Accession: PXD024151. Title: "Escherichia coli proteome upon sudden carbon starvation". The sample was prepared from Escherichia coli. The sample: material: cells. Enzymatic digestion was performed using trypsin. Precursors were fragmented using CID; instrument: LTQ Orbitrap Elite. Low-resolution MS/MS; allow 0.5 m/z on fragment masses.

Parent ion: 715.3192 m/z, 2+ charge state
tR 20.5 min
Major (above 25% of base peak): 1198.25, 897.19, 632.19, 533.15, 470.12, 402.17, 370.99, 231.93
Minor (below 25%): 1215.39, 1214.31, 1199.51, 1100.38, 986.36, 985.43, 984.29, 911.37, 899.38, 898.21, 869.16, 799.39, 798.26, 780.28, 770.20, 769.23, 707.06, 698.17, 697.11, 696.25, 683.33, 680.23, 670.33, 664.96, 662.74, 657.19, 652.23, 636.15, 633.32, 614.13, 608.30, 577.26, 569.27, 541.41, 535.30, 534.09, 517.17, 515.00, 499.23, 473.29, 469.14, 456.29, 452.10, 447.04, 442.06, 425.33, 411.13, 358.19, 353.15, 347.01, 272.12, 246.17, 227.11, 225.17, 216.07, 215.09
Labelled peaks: 231.93 -> y2 +GR, 347.01 -> y3 +D, 533.15 -> y5 +SV, 632.19 -> y6 +V, 769.23 -> y7 +H, 1100.38 -> y10 +DSE, 1214.31 -> y11 +N, 798.26 -> b7, 897.19 -> b8 +V, 984.29 -> b9 +S, 1198.25 -> b11 +VD, 662.74 -> y12-18(2+), 515.00 -> b5-17, 869.16 -> a8, 534.09 -> y5 M+1, 633.32 -> y6 M+1, 799.39 -> b7 M+1, 1215.39 -> y11 M+1
Candidate sequences:
1. SQNDSEHVSVDGR (prob. 0.90)
Calculated monoisotopic mass: 1428.6229 Da
Error: +0.6 ppm
Share of listed intensity explained: 42%
Species: Escherichia coli
Neutral mass: 1428.624 Da
Order not shown by the fragments: S1-Q2, D4-E6, G12-R13